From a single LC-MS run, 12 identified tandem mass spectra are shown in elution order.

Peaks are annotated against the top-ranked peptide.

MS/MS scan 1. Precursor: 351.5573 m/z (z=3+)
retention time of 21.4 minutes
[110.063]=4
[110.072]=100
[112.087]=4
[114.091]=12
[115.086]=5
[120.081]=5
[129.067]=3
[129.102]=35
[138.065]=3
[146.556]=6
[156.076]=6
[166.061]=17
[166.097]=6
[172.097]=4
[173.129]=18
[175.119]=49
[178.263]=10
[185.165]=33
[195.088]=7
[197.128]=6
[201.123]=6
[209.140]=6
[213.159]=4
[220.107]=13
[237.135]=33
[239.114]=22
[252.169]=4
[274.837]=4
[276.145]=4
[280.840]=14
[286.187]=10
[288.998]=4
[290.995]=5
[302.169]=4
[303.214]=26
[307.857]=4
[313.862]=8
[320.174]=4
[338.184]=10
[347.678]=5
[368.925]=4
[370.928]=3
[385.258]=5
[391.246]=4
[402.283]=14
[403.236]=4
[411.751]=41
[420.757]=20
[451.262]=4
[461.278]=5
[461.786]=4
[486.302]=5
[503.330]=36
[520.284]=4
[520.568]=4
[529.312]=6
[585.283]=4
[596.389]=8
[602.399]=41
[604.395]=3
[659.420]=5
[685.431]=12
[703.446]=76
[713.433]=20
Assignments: 175.119 -> y1 +R, 303.214 -> y2 +K, 402.283 -> y3 +V, 503.330 -> y4 +T, 252.169 -> y4^2+, 602.399 -> y5 +V, 703.446 -> y6 +T, 420.757 -> y7^2+ +H, 280.840 -> y7^3+, 313.862 -> y8^3+ +V, 213.159 -> b2 +IV, 451.262 -> b4 +HT, 286.187 -> y2-NH3, 385.258 -> y3-NH3, 486.302 -> y4-NH3, 685.431 -> y6-H2O, 411.751 -> y7-H2O^2+, 185.165 -> a2, 173.129 -> internal TV-CO, 201.123 -> internal TV, 209.140 -> internal VH-CO, 237.135 -> internal VH, 239.114 -> internal HT, 302.169 -> internal TVT, 320.174 -> internal VHT-H2O, 338.184 -> internal VHT, 110.072 -> Imm-H, 112.087 -> Imm-R-NH3
Potential peptides: {"IVHTVTVKR": 0.99}
Precursor error: -0.1 ppm; From protein: Myoneurin (MYNN, Q9NPC7); Position in protein: 250-258

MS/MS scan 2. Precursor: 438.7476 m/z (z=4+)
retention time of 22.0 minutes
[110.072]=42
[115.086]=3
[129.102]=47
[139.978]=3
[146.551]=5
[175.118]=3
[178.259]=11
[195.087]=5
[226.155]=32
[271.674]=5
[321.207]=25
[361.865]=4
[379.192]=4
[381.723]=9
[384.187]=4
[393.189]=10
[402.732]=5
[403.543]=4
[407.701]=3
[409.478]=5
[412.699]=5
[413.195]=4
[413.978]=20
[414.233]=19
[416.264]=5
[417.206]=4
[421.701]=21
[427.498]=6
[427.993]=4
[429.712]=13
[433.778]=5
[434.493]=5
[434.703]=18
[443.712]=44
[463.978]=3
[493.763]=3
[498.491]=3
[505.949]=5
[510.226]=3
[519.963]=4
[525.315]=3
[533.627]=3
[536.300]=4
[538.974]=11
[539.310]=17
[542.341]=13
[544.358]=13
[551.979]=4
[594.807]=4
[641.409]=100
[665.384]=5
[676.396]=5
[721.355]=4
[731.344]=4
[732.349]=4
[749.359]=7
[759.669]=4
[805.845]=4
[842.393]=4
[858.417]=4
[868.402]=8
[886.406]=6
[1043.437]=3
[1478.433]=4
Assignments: 416.264 -> y4, 544.358 -> y5 +K, 641.409 -> y6 +P, 321.207 -> y6^2+, 433.778 -> y8^2+ +PK, 519.963 -> y14^3+, 538.974 -> y15^3+ +G, 195.087 -> b2 +HG, 393.189 -> b7^2+, 886.406 -> b8 +T, 443.712 -> b8^2+, 403.543 -> b11^3+ +PKP, 384.187 -> b7-H2O^2+, 868.402 -> b8-H2O, 434.703 -> b8-H2O^2+, 858.417 -> a8, 434.493 -> parent-NH3^4+, 226.155 -> internal PK, 110.072 -> Imm-H, 539.310 -> y15^3+ isotope
Potential peptides: {"HGFREGTTPKPKRAAV": 0.90}
Precursor error: +1.3 ppm; From protein: Large ribosomal subunit protein eL37 (RPL37, P61927); Position in protein: 76-91

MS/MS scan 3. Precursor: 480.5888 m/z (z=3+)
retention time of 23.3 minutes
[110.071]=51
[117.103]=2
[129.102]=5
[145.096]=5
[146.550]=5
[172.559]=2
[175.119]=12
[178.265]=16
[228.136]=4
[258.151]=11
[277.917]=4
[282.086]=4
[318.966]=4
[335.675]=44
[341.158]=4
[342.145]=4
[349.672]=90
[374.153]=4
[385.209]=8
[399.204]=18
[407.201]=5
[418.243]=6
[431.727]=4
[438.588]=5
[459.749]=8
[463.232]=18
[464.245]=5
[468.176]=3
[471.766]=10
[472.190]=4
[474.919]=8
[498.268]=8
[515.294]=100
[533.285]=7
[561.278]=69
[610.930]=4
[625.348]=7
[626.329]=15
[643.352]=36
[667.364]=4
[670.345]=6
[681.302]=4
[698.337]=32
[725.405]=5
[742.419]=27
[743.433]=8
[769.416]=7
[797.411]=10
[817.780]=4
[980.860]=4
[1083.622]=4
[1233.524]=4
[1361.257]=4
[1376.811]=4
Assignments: 175.119 -> y1 +R, 418.243 -> y4 +ATA, 515.294 -> y5 +P, 258.151 -> y5^2+, 643.352 -> y6 +Q, 742.419 -> y7 +V, 407.201 -> b3 +RSY, 561.278 -> b5 +PG, 698.337 -> b6 +H, 349.672 -> b6^2+, 797.411 -> b7 +V, 399.204 -> b7^2+, 463.232 -> b8^2+ +Q, 498.268 -> y5-NH3, 625.348 -> y6-H2O, 626.329 -> y6-NH3, 431.727 -> y8-NH3^2+, 459.749 -> y9-H2O^2+, 341.158 -> b6-NH3^2+, 533.285 -> a5, 670.345 -> a6, 228.136 -> internal VQ, 110.071 -> Imm-H
Potential peptides: {"RSYPGHVQPATAR": 0.99}
Precursor error: +1.1 ppm; From protein: Protein Hook homolog 3 (HOOK3, Q86VS8); Position in protein: 706-718

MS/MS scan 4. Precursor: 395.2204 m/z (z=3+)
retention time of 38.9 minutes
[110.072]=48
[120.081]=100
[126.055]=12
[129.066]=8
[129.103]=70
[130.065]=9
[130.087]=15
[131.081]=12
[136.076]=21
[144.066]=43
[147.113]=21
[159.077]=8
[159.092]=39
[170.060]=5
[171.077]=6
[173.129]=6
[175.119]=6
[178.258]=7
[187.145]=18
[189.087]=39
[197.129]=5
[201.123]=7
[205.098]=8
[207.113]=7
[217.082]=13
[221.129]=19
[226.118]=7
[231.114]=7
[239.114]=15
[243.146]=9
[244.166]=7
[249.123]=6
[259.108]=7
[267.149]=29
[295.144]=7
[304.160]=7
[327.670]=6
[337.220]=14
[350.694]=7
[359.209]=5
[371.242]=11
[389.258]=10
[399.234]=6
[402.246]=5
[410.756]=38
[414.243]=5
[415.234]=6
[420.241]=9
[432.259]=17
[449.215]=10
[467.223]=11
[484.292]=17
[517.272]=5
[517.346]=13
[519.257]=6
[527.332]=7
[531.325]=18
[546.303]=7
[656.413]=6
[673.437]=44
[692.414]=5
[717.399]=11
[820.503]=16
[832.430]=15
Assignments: 147.113 -> y1 +K, 517.346 -> y4 +KNK, 673.437 -> y6 +GV, 337.220 -> y6^2+, 820.503 -> y7 +F, 410.756 -> y7^2+, 484.292 -> y8^2+ +F, 217.082 -> b2 +DT, 129.103 -> y1-H2O, 130.087 -> y1-NH3, 371.242 -> y3-H2O, 656.413 -> y6-NH3, 402.246 -> y7-NH3^2+, 189.087 -> a2, 399.234 -> internal GVKN, 432.259 -> internal FGVK, 120.081 -> Imm-F
Potential peptides: {"DTFFGVKNKK": 0.99}
Precursor error: -0.3 ppm; From protein: Ribonuclease H2 subunit B (RNASEH2B, Q5TBB1); Position in protein: 298-307

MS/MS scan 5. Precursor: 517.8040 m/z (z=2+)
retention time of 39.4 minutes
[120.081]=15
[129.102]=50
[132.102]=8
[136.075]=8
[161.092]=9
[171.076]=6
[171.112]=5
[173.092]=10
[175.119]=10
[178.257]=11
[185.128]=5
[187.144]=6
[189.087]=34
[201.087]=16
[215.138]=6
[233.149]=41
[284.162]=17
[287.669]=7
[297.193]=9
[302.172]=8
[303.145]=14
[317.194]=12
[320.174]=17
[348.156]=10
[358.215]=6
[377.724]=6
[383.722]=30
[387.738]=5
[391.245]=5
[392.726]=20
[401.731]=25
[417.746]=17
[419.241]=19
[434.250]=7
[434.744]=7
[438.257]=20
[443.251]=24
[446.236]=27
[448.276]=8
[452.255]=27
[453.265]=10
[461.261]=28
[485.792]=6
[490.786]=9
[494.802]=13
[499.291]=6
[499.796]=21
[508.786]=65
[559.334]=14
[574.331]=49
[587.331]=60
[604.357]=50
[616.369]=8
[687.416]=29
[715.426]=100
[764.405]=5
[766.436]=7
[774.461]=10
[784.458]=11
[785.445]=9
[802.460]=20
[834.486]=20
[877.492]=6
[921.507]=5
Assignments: 132.102 -> y1 +L, 233.149 -> y2 +T, 448.276 -> y4 +KS, 616.369 -> y6 +PA, 320.174 -> b2 +YR, 419.241 -> b3 +V, 587.331 -> b5 +PA, 715.426 -> b6 +K, 358.215 -> b6^2+, 802.460 -> b7 +S, 401.731 -> b7^2+, 452.255 -> b8^2+ +T, 215.138 -> y2-H2O, 302.172 -> y3-H2O, 303.145 -> b2-NH3, 784.458 -> b7-H2O, 392.726 -> b7-H2O^2+, 443.251 -> b8-H2O^2+, 391.245 -> a3, 559.334 -> a5, 774.461 -> a7, 297.193 -> internal PAK, 136.075 -> Imm-Y
Potential peptides: {"YRVPAKSTL": 0.99}
Precursor error: +1.4 ppm; From protein: Tetratricopeptide repeat protein 4 (TTC4, O95801); Position in protein: 338-346

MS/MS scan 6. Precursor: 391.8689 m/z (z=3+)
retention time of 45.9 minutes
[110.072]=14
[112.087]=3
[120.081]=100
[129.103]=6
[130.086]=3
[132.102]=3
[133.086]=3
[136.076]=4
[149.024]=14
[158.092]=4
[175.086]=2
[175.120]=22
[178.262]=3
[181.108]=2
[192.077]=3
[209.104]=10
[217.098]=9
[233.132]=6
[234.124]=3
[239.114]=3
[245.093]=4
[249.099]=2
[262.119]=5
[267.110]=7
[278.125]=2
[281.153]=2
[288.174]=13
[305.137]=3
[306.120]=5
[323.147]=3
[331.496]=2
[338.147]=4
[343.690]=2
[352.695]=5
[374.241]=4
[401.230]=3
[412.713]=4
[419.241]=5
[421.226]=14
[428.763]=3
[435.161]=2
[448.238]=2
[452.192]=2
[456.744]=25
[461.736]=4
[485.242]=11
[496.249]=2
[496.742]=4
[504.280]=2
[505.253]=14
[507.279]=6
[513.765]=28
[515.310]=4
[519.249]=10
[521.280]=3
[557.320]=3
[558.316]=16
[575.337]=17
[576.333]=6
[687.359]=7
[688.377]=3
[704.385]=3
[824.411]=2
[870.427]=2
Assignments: 175.120 -> y1 +R, 575.337 -> y4 +PFR, 288.174 -> y4^2+, 704.385 -> y5 +E, 352.695 -> y5^2+, 421.226 -> y6^2+ +H, 281.153 -> y6^3+, 456.744 -> y7^2+ +A, 513.765 -> y8^2+ +N, 262.119 -> b2 +FN, 158.092 -> y1-NH3, 558.316 -> y4-NH3, 687.359 -> y5-NH3, 343.690 -> y5-H2O^2+, 824.411 -> y6-NH3, 412.713 -> y6-NH3^2+, 505.253 -> y8-NH3^2+, 245.093 -> b2-NH3, 234.124 -> a2, 181.108 -> internal AH-CO, 209.104 -> internal AH, 239.114 -> internal HE-CO, 249.099 -> internal HE-H2O, 267.110 -> internal HE, 323.147 -> internal NAH, 338.147 -> internal AHE, 401.230 -> internal PFR, 452.192 -> internal NAHE, 110.072 -> Imm-H, 112.087 -> Imm-R-NH3, 120.081 -> Imm-F
Potential peptides: {"FNAHEPFRR": 0.99}
Precursor error: +0.8 ppm; From protein: E3 ubiquitin-protein ligase RNF5 (RNF5, Q99942); Position in protein: 138-146

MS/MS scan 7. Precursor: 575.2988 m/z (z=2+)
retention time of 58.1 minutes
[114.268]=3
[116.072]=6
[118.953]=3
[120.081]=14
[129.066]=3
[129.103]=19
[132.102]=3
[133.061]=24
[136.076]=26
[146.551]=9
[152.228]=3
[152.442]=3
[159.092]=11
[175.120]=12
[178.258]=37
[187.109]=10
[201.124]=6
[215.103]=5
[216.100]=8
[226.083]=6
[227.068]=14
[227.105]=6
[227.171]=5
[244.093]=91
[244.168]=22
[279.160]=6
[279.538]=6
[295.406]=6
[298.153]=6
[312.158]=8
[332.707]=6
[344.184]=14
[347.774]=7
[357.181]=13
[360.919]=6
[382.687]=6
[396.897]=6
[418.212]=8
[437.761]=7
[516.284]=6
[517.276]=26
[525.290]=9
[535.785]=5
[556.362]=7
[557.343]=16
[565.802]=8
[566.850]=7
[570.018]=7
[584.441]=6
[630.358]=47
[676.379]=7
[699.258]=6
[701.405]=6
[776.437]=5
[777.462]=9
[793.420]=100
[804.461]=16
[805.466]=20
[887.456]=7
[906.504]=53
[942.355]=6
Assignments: 175.120 -> y1 +R, 418.212 -> y3 +NE, 517.276 -> y4 +V, 630.358 -> y5 +L, 793.420 -> y6 +Y, 906.504 -> y7 +I, 244.093 -> b2 +DQ, 357.181 -> b3 +I, 226.083 -> b2-H2O, 227.068 -> b2-NH3, 216.100 -> a2, 136.076 -> Imm-Y
Potential peptides: {"DQIYLVNER": 0.99}
Precursor error: +0.4 ppm; From protein: E1A-binding protein p400 (EP400, Q96L91); Position in protein: 1751-1759

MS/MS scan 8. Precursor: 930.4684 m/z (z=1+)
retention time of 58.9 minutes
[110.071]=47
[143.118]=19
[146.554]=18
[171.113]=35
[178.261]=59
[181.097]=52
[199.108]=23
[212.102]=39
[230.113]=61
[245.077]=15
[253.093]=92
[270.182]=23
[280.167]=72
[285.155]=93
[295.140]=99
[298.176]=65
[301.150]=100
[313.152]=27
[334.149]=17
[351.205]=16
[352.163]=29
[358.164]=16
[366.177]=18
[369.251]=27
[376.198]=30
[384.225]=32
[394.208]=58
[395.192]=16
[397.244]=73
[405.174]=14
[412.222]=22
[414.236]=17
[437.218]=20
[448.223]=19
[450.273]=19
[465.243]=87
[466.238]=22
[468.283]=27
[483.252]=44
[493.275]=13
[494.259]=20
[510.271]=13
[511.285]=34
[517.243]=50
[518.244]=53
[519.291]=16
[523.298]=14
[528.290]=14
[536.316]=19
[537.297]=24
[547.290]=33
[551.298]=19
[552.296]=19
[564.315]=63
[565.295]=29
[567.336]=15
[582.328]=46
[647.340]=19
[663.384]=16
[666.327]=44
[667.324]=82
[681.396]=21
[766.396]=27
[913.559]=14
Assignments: 517.243 -> y4, 230.113 -> b2 +TQ, 301.150 -> b3 +A, 414.236 -> b4 +I, 551.298 -> b5 +H, 666.327 -> b6 +D, 523.298 -> a5, 110.071 -> Imm-H
Potential peptides: {"TQAIHDVF": 0.90}
Precursor error: +0.5 ppm; From protein: Actin-histidine N-methyltransferase (SETD3, Q86TU7); Position in protein: 200-207

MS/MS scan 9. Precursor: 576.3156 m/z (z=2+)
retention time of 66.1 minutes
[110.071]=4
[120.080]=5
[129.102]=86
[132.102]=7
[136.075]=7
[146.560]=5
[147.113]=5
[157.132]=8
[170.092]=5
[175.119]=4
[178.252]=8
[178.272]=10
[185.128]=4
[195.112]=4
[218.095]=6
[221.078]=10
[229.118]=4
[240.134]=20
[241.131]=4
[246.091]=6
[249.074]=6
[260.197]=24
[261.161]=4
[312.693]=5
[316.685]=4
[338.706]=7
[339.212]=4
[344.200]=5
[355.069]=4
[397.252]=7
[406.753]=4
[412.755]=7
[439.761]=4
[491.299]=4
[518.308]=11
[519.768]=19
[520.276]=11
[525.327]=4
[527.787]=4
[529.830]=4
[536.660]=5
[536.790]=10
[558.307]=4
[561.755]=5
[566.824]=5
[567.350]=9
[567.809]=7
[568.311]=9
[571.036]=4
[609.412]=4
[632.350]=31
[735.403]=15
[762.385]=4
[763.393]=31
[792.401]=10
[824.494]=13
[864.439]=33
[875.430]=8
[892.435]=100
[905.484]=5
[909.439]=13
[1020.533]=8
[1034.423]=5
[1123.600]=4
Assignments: 132.102 -> y1 +L, 260.197 -> y2 +K, 520.276 -> y4 +ME, 518.308 -> b4, 632.350 -> b5 +N, 316.685 -> b5^2+, 763.393 -> b6 +M, 892.435 -> b7 +E, 1020.533 -> b8 +K, 241.131 -> b2-NH3, 864.439 -> a7, 567.809 -> parent-NH3^2+, 120.080 -> Imm-F, 568.311 -> parent-NH3^2+ isotope
Potential peptides: {"TRFLNMEKL": 0.95}
Precursor error: -0.2 ppm; From protein: Transcription initiation factor TFIID subunit 2 (TAF2, Q6P1X5); Position in protein: 834-842

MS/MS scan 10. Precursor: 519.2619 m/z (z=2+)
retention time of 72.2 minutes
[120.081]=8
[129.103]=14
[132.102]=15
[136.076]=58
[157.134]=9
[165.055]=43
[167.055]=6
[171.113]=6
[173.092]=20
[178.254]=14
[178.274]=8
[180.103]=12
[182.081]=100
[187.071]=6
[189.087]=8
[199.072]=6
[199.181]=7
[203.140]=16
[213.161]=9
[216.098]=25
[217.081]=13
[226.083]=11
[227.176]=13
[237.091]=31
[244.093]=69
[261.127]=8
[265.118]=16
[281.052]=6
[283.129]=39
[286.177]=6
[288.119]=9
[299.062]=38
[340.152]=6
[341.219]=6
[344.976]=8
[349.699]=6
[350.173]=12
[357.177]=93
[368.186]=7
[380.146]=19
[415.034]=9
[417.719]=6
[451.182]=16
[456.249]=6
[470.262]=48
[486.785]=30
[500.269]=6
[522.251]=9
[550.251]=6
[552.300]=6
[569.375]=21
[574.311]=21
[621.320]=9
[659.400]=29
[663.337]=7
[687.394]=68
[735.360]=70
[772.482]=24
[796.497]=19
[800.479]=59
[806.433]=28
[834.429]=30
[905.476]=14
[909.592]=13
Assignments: 182.081 -> y1 +Y, 283.129 -> y2 +T, 244.093 -> b2 +NE, 357.177 -> b3 +I, 470.262 -> b4 +L, 265.118 -> y2-H2O, 380.146 -> y3-H2O, 451.182 -> y4-H2O, 550.251 -> y5-H2O, 663.337 -> y6-H2O, 226.083 -> b2-H2O, 340.152 -> b3-NH3, 552.300 -> b5-NH3, 216.098 -> a2, 288.119 -> internal ADT, 136.076 -> Imm-Y
Potential peptides: {"NEILVADTY": 0.99}
Precursor error: +1.5 ppm; From protein: DNA endonuclease RBBP8 (RBBP8, Q99708); Position in protein: 220-228

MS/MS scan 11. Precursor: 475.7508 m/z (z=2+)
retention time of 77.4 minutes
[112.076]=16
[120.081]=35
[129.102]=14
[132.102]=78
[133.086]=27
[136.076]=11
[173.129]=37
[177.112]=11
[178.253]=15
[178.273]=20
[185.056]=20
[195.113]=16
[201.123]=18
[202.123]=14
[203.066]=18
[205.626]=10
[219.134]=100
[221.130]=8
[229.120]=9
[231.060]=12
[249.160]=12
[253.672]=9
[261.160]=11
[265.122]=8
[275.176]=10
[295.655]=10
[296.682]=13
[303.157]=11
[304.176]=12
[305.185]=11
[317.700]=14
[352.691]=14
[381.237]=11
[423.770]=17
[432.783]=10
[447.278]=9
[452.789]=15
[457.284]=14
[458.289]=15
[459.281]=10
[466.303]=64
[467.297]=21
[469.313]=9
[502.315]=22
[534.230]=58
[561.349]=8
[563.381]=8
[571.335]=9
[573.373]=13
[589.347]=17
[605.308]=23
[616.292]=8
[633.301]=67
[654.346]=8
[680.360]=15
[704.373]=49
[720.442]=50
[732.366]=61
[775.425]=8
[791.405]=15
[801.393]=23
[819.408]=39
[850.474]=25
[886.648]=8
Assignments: 132.102 -> y1 +L, 219.134 -> y2 +S, 573.373 -> y5 +RVV, 720.442 -> y6 +F, 231.060 -> b2 +DD, 534.230 -> b4 +FR, 633.301 -> b5 +V, 732.366 -> b6 +V, 819.408 -> b7 +S, 201.123 -> y2-H2O, 801.393 -> b7-H2O, 203.066 -> a2, 605.308 -> a5, 704.373 -> a6, 791.405 -> a7, 304.176 -> internal FR, 502.315 -> internal FRVV, 120.081 -> Imm-F
Potential peptides: {"DDFRVVSL": 0.99}
Precursor error: +0.2 ppm; From protein: SEC23-interacting protein (SEC23IP, Q9Y6Y8); Position in protein: 469-476

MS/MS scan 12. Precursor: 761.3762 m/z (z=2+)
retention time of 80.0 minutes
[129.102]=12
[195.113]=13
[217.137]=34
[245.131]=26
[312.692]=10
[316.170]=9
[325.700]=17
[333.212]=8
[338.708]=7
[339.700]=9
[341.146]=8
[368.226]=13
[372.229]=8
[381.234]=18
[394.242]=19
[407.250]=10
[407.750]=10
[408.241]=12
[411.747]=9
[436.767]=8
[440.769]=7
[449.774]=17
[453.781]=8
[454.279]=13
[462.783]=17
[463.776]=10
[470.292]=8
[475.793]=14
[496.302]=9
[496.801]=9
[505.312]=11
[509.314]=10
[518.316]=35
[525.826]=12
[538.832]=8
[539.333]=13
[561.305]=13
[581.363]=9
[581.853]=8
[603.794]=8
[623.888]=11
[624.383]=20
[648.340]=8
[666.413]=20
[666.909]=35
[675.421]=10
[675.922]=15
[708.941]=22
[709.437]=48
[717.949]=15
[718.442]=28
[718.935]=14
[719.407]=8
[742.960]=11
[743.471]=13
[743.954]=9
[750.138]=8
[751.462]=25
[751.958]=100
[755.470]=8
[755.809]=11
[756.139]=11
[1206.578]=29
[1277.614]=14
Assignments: 333.212 -> y3 +KSV, 561.305 -> y5 +PM, 648.340 -> y6 +S, 1206.578 -> y11, 603.794 -> y11^2+, 1277.614 -> y12 +A, 245.131 -> b2 +ML, 316.170 -> b3 +A, 217.137 -> a2
Potential peptides: {"MLAPDQFASPMKSV": 0.90}
Precursor error: +0.7 ppm; From protein: Sister chromatid cohesion protein PDS5 homolog A (PDS5A, Q29RF7); Position in protein: 785-798

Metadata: The sample was obtained from Homo sapiens. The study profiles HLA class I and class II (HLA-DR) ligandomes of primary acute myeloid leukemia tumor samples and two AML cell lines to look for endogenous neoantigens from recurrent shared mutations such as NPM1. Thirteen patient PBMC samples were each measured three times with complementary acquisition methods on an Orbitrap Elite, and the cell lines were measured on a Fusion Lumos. Sample conditions: clinical group: acute myeloid leukemia; extract: HLA-bound peptides (immunoprecipitation). Digestion: none; peptides measured without protease treatment. Fragment ions were generated by HCD.